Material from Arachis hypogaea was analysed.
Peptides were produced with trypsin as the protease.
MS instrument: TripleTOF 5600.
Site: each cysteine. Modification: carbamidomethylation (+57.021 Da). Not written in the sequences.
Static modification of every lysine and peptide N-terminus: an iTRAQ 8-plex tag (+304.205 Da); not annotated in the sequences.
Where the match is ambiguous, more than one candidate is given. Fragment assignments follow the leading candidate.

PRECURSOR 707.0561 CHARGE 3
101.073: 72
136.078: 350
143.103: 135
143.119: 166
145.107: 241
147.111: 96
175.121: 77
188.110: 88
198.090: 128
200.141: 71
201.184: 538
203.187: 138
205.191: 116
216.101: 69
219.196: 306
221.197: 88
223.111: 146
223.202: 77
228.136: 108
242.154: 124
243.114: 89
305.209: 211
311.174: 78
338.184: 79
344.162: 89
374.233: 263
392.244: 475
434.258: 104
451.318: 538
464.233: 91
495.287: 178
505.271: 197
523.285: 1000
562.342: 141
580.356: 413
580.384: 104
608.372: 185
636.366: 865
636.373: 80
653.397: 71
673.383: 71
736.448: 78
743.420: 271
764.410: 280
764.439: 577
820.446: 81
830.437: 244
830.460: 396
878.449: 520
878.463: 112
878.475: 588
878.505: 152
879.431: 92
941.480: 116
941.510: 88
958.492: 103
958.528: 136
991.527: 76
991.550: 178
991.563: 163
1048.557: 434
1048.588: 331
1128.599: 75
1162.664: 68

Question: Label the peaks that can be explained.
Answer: 451.318 [y1]; 580.356 [y2]; 743.420 [y3]; 830.460 [y4]; 958.528 [y5]; 1128.599 [y7]; 392.244 [b1]; 523.285 [b2]; 636.366 [b3]; 764.439 [b4]; 878.475 [b5]; 991.550 [b6]; 1048.588 [b7]; 562.342 [y2-H2O]; 941.480 [y5-NH3]; 505.271 [b2-H2O]; 495.287 [a2]; 608.372 [a3]; 200.141 [internal NL-CO]; 228.136 [internal NL]; 136.078 [immonium Y]

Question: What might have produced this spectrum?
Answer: {"SMLQNLGLQSYEK": "99%"}

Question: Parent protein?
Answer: SAM domain-containing protein (Ahy_B10g104062, A0A444X4N2), residues 200 to 212 (other genes whose proteins hold it: 1).

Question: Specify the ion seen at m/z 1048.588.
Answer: That peak, m/z 1048.588, is b7: the first 7 residues (SMLQNLG), charge 1+.

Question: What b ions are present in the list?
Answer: b1, b2, b3, b4, b5, b6 and b7.

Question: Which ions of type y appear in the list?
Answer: y1, y2, y3, y4, y5 and y7.